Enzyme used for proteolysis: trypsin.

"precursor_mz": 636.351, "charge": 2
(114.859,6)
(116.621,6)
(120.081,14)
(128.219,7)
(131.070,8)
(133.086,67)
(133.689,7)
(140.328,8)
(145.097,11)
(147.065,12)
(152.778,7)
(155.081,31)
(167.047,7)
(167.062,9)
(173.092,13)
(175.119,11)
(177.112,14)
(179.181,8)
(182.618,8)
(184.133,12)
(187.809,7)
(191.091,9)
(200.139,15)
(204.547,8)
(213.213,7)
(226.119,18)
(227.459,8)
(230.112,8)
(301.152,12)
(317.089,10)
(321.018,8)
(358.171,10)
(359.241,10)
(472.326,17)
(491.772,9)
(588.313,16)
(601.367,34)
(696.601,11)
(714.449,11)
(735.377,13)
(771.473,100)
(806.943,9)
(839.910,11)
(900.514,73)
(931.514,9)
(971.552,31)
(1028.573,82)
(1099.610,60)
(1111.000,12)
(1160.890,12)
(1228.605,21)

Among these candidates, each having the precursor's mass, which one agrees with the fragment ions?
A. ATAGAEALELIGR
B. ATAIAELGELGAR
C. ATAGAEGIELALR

C
A count of matched b and y ions gives 8 for A, 4 for B and 12 for C.

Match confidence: 0.99
Explained peaks: 145.097 a2; 155.081 b2-H2O; 173.092 b2; 175.119 y1; 226.119 b3-H2O; 230.112 internal TAG; 301.152 b4; 359.241 y3; 472.326 y4; 601.367 y5; 714.449 y6; 771.473 y7; 900.514 y8; 971.552 y9; 1028.573 y10; 1099.610 y11